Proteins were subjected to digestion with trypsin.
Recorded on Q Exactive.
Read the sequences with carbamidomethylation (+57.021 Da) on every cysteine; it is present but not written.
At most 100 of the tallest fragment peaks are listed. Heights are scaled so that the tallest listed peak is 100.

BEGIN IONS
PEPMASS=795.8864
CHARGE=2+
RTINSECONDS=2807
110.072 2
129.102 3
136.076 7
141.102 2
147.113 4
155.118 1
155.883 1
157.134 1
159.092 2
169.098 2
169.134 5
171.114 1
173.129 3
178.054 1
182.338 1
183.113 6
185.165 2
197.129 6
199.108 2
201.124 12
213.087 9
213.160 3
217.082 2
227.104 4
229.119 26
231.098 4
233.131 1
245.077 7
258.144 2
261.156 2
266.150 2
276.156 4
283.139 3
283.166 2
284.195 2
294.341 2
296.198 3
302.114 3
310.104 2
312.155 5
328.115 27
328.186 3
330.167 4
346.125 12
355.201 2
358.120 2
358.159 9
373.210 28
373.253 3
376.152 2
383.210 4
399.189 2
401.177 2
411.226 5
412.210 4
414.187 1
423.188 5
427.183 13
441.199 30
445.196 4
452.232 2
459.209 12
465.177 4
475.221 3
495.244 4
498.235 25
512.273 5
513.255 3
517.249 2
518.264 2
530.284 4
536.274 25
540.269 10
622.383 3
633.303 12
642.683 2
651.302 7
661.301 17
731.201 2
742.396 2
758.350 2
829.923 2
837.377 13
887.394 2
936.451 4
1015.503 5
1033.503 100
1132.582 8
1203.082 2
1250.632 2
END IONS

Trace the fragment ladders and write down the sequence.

The precursor is at m/z 795.8864, its charge is 2+, and its neutral mass is 1589.758 Da.

Here is the y series, read from the C-terminus and starting from water plus a proton (19.018):
y1 147.113: +128.095 = K
y2 276.156: +129.043 = E
y3 373.210: +97.054 = P
y4 536.274: +163.064 = Y
y5 651.302: +115.028 = D
y6 837.377: +186.075 = W
y7 936.451: +99.074 = V
y8 1033.503: +97.052 = P
y9 1132.582: +99.079 = V
Remainder from the last y ion to MH+: 458.18 = an open gap

The b-ion series, read from the N-terminus, with a start of 1.007 (one proton):
b2 229.119: +228.112 = a gap that may be D + L/I, or E + V, or M + P (this step gives no order)
b3 358.159: +129.040 = E
b4 459.209: +101.050 = T

From these steps alone: [228.112]ETVPVWDYPEK.

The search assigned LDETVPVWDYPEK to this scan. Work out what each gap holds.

228.112: LD, 228.111 by calculation
Its calculated mass is 1589.761 Da, and the precursor gives 1589.758.

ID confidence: confident, 99%
Annotated peaks: 129.102 [y1-H2O]; 136.076 [immonium Y]; 147.113 [y1]; 159.092 [immonium W]; 169.134 [VP-CO internal]; 197.129 [VP internal]; 199.108 [PE-CO internal]; 201.124 [a2]; 213.087 [ET-H2O internal]; 217.082 [DE-CO internal]; 227.104 [PE internal]; 229.119 [b2]; 231.098 [ET internal]; 245.077 [DE internal]; 258.144 [y2-H2O]; 276.156 [y2]; 296.198 [VPV internal]; 302.114 [WD internal]; 328.115 [DET-H2O internal]; 330.167 [a3]; 346.125 [DET internal]; 355.201 [y3-H2O]; 358.159 [b3]; 373.210 [y3]; 376.152 [DYP internal]; 383.210 [PVW internal]; 441.199 [b4-H2O]; 445.196 [DETV internal]; 459.209 [b4]; 465.177 [WDY internal]; 498.235 [PVWD internal]; 517.249 [y8++]; 518.264 [y4-H2O]; 536.274 [y4]; 540.269 [b5-H2O]; 651.302 [y5]; 661.301 [PVWDY internal]; 758.350 [PVWDYP internal]; 837.377 [y6]; 936.451 [y7]; 1015.503 [y8-H2O]; 1033.503 [y8]; 1132.582 [y9]